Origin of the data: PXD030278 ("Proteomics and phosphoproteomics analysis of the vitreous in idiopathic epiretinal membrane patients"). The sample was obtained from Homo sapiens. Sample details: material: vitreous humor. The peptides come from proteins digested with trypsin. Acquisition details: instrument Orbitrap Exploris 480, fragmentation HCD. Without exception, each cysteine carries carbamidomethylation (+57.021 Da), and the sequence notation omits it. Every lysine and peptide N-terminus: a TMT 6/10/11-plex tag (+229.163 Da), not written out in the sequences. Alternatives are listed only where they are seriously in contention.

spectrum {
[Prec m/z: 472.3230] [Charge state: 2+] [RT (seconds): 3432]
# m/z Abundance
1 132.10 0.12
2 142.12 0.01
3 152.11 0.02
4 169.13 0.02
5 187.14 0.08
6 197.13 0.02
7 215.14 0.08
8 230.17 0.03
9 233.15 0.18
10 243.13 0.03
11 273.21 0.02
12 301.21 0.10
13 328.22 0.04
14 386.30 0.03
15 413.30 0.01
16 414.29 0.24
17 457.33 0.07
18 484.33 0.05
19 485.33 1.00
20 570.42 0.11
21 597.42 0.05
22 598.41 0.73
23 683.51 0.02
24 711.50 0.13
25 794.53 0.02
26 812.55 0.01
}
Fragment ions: [(132.10, "y(1)"), (233.15, "y(2)"), (301.21, "b(1)"), (414.29, "b(2)"), (485.33, "b(3)"), (598.41, "b(4)"), (711.50, "b(5)"), (812.55, "b(6)"), (215.14, "y(2)-18"), (328.22, "y(3)-18"), (794.53, "b(6)-18"), (273.21, "a(1)"), (386.30, "a(2)"), (457.33, "a(3)"), (570.42, "a(4)"), (230.17, "whole tag")]
Proposed sequence: ALAILTL - low or AIALLTL - low
The I/L forms fit the peaks equally well.
Measured neutral mass: 942.631 Da